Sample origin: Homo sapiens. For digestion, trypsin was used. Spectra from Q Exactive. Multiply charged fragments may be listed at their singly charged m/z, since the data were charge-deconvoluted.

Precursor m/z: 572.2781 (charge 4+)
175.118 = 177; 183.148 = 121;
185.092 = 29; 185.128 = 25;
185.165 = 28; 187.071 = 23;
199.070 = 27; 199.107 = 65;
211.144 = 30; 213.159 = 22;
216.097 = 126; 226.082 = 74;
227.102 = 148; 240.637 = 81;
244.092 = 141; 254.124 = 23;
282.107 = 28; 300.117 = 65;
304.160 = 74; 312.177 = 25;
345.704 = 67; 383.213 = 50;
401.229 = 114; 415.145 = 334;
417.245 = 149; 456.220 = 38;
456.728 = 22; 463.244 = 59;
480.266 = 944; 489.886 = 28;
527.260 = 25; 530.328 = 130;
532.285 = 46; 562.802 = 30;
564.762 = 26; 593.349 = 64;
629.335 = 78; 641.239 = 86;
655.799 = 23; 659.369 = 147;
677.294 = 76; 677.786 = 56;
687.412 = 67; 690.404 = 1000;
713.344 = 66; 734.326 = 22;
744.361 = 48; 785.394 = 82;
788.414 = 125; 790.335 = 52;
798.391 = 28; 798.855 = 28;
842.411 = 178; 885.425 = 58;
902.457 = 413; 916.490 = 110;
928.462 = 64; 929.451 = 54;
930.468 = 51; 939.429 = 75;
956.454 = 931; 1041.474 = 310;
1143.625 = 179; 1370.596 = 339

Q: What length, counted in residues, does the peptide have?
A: A total of 21 residues.

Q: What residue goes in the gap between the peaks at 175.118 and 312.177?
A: That is a gap of 137.059, so it matches histidine (H) (residue mass 137.059).

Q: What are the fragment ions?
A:
* 175.118 = y1
* 312.177 = y2
* 383.213 = y3
* 480.266 = y4
* 240.637 = y4^2+
* 593.349 = y5
* 690.404 = y6
* 345.704 = y6^2+
* 916.490 = y8
* 401.229 = b3
* 785.394 = b7
* 842.411 = b8
* 956.454 = b9
* 527.260 = b10^2+
* 1370.596 = b13
* 734.326 = b14^2+
* 798.855 = b15^2+
* 463.244 = y4-NH3
* 939.429 = b9-NH3
* 677.294 = b13-NH3^2+
* 790.335 = b15-NH3^2+
* 928.462 = a9
* 183.148 = int(PL-CO)
* 185.092 = int(PS)
* 187.071 = int(EG)
* 199.107 = int(PE-CO)
* 211.144 = int(PL)
* 227.102 = int(PE)
* 282.107 = int(PSD-H2O)
* 300.117 = int(PSD)
* 415.145 = int(PSDD)
* 641.239 = int(PSDDPE)

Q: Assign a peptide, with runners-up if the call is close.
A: PFRPASEGNPSDDPEPLPAHR
Chance of being right: 99%